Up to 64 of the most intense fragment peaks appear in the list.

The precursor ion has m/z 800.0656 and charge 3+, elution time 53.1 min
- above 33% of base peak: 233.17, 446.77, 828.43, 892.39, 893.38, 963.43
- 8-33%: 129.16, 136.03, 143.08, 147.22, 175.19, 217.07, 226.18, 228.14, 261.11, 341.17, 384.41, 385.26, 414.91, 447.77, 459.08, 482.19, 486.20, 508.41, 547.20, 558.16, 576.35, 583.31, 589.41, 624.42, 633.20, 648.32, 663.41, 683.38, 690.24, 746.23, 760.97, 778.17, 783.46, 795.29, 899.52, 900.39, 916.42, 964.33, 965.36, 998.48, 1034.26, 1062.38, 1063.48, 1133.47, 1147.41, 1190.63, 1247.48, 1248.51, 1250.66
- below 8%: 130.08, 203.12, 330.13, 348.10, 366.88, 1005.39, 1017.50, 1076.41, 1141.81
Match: FLSEVSTTGTQGGAVAPM(+15.99)TGTIEK 99%
Mods: oxidation on M18
Molecular formula: C102H168N26O38S
Theoretical neutral mass: 2397.1734 Da
Precursor mass error: +0.7 ppm
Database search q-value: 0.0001
Order taken from the database: F1-L2, E4-V5, T7-G12, A14-V15, G20-E23
Peak assignments: 147.22 is y1 +K, 547.20 is y5, 648.32 is y6 +T, 795.29 is y7 +M(+15.99), 892.39 is y8 +P, 446.77 is y8²⁺, 963.43 is y9 +A, 482.19 is y9²⁺, 1133.47 is y11 +AV, 1190.63 is y12 +G, 261.11 is b2 +FL, 348.10 is b3 +S, 576.35 is b5 +EV, 663.41 is b6 +S, 633.20 is b13²⁺, 330.13 is b3-H2O, 558.16 is b5-H2O, 746.23 is b7-H2O, 233.17 is a2, 624.42 is y13²⁺ or b13-H2O²⁺, 1062.38 is y10 or b22²⁺, 1247.48 is y13 or b13-H2O, 893.38 is y8 isotope, 964.33 is y9 isotope

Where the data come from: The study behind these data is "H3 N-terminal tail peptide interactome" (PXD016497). Sample: Xenopus laevis. Sample details: material: egg extract; extract: biotinylated H3.3 N-terminal tail peptide pull-down, streptavidin beads. Protein digestion was performed with trypsin. Instrument: Orbitrap Fusion, HCD. Fragment tolerance: 0.5 m/z.